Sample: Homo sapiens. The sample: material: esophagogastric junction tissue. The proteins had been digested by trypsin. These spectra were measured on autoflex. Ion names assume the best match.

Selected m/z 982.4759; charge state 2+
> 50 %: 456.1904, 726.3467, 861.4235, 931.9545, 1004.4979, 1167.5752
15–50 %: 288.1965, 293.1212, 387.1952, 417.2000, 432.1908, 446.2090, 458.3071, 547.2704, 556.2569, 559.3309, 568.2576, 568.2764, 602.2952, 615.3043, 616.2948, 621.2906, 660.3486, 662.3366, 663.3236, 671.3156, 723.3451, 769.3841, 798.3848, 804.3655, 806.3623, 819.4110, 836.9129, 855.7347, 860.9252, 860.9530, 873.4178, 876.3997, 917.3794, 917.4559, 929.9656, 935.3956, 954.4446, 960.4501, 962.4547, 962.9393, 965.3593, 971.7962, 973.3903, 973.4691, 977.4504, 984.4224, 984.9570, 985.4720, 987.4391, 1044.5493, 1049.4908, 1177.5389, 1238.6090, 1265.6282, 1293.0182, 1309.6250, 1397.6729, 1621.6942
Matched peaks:
387.1952,y(3)-NH3
417.2000,VTTD internal
568.2764,b(4)
602.2952,y(5)-H2O
726.3467,b(6)
836.9129,y(15)++
917.4559,y(8)
960.4501,b(8)
973.4691,precursor-H2O++
1004.4979,y(9)
1167.5752,y(10)
1238.6090,y(11)
1309.6250,y(12)
Potential peptides:
1) YQYLSAAYSPVTTDTQR	probable
Elemental formula: C87H130N22O30; Cleavages seen: 7 of 16; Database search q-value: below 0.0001; Source protein: Dedicator of cytokinesis protein 6 (DOCK6, Q96HP0); Protein positions: 127-143; Neutral mass: 1962.937 Da